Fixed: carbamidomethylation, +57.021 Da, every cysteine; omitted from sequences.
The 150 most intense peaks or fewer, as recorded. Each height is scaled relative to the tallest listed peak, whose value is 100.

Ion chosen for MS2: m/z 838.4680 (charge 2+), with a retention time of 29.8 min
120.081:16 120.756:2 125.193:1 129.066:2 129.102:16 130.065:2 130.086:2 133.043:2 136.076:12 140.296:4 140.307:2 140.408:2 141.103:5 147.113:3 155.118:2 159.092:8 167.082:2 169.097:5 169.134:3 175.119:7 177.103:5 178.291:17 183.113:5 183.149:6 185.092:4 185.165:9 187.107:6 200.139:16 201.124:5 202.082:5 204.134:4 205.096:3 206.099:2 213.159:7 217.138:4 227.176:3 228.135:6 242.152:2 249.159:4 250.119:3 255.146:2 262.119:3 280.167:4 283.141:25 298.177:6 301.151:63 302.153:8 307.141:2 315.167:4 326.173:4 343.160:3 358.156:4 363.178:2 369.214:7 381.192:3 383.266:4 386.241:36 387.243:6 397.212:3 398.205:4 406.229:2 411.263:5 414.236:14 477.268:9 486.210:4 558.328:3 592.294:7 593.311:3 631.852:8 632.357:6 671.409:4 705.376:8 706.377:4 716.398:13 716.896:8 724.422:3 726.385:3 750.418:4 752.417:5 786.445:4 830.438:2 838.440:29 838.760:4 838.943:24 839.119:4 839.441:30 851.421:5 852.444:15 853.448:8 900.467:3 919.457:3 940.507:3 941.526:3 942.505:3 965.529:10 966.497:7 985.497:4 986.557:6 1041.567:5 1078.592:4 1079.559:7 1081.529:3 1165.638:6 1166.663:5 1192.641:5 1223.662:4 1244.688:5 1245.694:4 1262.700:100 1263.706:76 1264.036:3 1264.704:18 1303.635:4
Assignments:
m/z 147.113: y1 +K
m/z 204.134: y2 +G
m/z 406.229: y4 +TT
m/z 477.268: y5 +A
m/z 592.294: y6 +D
m/z 705.376: y7 +L
m/z 852.444: y8 +F
m/z 965.529: y9 +I
m/z 1165.638: y11 +SL
m/z 1262.700: y12 +P
m/z 631.852: y12^2
m/z 187.107: b2 +VS
m/z 301.151: b3 +N
m/z 414.236: b4 +I
m/z 129.102: y1-H2O
m/z 130.086: y1-NH3
m/z 1244.688: y12-H2O
m/z 169.097: b2-H2O
m/z 283.141: b3-H2O
m/z 397.212: b4-NH3
m/z 386.241: a4
m/z 167.082: internal-PS-H2O
m/z 183.113: internal-SL-H2O
m/z 185.092: internal-PS
m/z 200.139: internal-NI-CO
m/z 201.124: internal-SL
m/z 202.082: internal-SN
m/z 227.176: internal-LI
m/z 228.135: internal-NI
m/z 280.167: internal-IPS-H2O
m/z 298.177: internal-IPS
m/z 315.167: internal-SNI
m/z 411.263: internal-IPSL
m/z 558.328: internal-PSLIF
m/z 671.409: internal-PSLIFL
m/z 120.081: immonium F
m/z 302.153: b3 iso1
m/z 387.243: a4 iso1
m/z 632.357: y12^2 iso1
m/z 706.377: y7 iso1
m/z 853.448: y8 iso1
m/z 1245.694: y12-H2O iso1
m/z 1263.706: y12 iso1
m/z 1264.704: y12 iso2
Best candidate: VSNIPSLIFLDATTGK
Estimated probability: 0.99
Alternatives: nothing close
PTMs: none; Monoisotopic mass: 1674.9192 Da; Precursor error: +1.3 ppm; Cleavages seen: 12 of 15; Neutral mass: 1674.921 Da; Residues the ladder does not order: V1-S2, S6-L7

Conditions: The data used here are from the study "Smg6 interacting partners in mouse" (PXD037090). Origin (species): Mus musculus. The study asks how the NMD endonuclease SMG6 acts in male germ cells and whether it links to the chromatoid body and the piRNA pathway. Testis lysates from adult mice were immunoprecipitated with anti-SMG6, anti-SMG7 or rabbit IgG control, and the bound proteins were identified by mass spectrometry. Sample conditions: material: chromatoid body from testis; genotype: control (Smg6 floxed, Ngn3-Cre negative); extract: DDX4 immunoprecipitation (chromatoid body isolation). Digest: trypsin. The peptide ions were fragmented by HCD; the mass spectrometer was LTQ Orbitrap Elite.